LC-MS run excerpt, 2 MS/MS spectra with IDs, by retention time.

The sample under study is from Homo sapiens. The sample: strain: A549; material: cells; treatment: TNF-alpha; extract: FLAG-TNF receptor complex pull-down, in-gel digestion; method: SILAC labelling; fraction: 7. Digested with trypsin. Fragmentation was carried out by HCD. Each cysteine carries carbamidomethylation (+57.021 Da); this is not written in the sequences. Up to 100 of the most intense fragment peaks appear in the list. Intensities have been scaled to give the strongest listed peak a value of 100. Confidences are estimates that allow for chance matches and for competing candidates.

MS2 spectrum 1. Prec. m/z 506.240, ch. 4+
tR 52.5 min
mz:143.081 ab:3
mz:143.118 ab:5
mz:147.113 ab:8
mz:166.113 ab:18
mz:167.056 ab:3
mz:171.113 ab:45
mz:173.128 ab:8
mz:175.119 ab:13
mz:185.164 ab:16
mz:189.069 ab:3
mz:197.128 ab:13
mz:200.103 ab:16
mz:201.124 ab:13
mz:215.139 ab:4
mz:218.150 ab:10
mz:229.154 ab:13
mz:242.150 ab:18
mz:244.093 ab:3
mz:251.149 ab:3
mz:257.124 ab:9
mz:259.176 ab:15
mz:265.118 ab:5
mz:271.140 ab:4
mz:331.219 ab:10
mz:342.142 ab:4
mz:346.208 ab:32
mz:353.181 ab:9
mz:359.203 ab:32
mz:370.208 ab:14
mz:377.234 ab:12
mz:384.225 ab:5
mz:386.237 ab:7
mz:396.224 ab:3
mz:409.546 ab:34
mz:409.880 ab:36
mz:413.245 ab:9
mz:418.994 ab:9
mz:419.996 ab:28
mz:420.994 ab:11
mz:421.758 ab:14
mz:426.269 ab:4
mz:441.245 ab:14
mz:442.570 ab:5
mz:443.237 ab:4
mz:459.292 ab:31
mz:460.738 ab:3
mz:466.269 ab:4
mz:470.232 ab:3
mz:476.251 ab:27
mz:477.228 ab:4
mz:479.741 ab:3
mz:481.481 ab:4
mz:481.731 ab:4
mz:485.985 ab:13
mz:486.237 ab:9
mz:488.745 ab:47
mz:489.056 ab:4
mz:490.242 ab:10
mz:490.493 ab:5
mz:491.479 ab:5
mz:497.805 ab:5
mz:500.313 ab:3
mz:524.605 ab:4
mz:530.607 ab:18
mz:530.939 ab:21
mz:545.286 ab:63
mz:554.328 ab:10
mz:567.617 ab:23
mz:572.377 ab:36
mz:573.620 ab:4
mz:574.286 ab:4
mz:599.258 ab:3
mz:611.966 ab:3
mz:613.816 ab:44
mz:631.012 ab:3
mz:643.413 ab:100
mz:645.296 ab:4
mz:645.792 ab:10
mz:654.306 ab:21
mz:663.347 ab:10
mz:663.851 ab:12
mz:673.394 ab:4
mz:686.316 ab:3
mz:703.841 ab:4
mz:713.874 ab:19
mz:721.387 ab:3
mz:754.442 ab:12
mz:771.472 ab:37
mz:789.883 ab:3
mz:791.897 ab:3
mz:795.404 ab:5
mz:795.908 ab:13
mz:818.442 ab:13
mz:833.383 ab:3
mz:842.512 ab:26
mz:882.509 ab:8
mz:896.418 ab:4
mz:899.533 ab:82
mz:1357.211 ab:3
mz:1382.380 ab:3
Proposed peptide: (+42.01)-M(+15.99)NEYTVHLGSDTLGDRR
Est. probability: 0.99
Marked peaks:
ion	m/z
y2^2	166.113
y1	175.119
y2	331.219
y6^2	359.203
y11^3	409.546
y11^3+i	409.880
y12^3	442.570
y13^3	476.251
y9-18^2	479.741
y4-17	486.237
y9^2	488.745
precursor-64^4	490.242
precursor-64^4+i	490.493
y14^3	530.607
y14^3+i	530.939
y10^2	545.286
y15^3	573.620
y11^2	613.816
y12^2	663.347
y12^2+i	663.851
y13^2	713.874
y14^2	795.404

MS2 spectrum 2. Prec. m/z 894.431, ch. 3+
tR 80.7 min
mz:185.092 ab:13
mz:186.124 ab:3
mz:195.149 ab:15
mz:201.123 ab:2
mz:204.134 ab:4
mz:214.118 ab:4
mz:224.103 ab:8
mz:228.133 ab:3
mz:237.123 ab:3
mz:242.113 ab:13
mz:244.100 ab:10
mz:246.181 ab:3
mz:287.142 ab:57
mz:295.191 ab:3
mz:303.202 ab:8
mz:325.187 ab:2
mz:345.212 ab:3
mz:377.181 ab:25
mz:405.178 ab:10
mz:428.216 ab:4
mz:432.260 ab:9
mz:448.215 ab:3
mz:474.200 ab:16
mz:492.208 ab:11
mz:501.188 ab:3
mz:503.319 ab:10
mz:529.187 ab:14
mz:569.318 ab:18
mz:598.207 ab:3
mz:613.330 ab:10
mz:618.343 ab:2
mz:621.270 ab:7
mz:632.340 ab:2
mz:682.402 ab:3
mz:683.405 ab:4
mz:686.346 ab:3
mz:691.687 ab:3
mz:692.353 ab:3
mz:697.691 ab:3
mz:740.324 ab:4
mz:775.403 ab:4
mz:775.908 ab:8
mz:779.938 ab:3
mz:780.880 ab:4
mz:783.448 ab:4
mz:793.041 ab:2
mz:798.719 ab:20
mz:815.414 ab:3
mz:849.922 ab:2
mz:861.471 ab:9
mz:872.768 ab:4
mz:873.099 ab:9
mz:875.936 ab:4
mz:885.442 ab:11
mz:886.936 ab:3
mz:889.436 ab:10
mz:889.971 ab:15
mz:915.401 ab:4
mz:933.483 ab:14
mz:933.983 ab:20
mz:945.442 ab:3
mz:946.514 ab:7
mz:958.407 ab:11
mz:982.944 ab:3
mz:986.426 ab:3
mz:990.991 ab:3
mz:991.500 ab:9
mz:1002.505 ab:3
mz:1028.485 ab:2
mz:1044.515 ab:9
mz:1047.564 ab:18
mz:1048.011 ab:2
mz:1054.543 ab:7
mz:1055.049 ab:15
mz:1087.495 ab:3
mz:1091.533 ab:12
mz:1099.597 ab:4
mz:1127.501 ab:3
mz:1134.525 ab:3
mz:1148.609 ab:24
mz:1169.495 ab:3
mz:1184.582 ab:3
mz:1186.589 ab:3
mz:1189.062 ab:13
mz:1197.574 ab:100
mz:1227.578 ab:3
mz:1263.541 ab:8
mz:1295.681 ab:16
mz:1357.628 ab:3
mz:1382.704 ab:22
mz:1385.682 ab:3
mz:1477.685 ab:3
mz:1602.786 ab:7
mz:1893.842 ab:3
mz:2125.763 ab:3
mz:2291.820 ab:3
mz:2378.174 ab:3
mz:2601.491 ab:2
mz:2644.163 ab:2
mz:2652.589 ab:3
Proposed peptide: (+43.01)-IMPDSNDSPPAEREPGEVVDSLVGK
Est. probability: 0.99
Marked peaks:
ion	m/z
y2-18	186.124
y2	204.134
y3	303.202
y5	503.319
internal PDSND	529.187
y6	618.343
y23^3	798.719
y17^2	889.971
y18^2	933.483
y18^2+i	933.983
b18^2	982.944
y19^2	990.991
y20^2	1048.011
y21^2	1091.533
y11	1099.597
y23-17^2	1189.062
y23^2	1197.574